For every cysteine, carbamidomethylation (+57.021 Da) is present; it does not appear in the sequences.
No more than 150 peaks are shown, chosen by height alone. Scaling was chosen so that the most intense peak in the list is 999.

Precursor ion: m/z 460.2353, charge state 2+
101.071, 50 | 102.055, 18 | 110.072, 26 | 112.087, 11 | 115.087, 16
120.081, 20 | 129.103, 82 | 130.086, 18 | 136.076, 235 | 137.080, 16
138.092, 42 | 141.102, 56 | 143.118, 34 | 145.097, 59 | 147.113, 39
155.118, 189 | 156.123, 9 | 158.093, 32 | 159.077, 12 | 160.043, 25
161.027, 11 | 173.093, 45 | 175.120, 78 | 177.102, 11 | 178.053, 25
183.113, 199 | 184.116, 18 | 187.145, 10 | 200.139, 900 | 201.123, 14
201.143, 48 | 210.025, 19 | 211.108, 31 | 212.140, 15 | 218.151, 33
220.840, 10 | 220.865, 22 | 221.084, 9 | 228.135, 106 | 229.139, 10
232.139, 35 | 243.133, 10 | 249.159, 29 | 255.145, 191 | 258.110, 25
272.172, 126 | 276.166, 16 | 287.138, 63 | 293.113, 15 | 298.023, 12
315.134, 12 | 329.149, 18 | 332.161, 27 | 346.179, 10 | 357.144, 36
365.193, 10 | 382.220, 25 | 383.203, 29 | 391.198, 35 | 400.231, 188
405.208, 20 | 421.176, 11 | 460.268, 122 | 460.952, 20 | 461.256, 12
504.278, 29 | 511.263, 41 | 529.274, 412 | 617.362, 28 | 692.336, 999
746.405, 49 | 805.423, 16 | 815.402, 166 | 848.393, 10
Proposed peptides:
1. NLYEQPR 0.99
Mass error: +0.1 ppm | Cleavages seen: 6 of 6 | Precursor neutral mass: 918.456 Da
Peak annotations:
101.071	Q immonium
102.055	E immonium
112.087	R-NH3 immonium
136.076	Y immonium
137.080	Y immonium iso1
158.093	y(1)-NH3
175.120	y(1)
200.139	a(2)
201.143	a(2) iso1
211.108	b(2)-NH3
228.135	b(2)
229.139	b(2) iso1
255.145	y(2)-NH3
258.110	internal EQ
272.172	y(2)
293.113	internal YE
382.220	y(3)-H2O
383.203	y(3)-NH3
391.198	b(3)
400.231	y(3)
421.176	internal YEQ
511.263	y(4)-H2O
529.274	y(4)
692.336	y(5)
805.423	y(6)

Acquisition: Digestion: trypsin. Data acquired on Orbitrap Fusion. Fragment peaks have been charge-reduced to 1+ wherever their charge could be determined.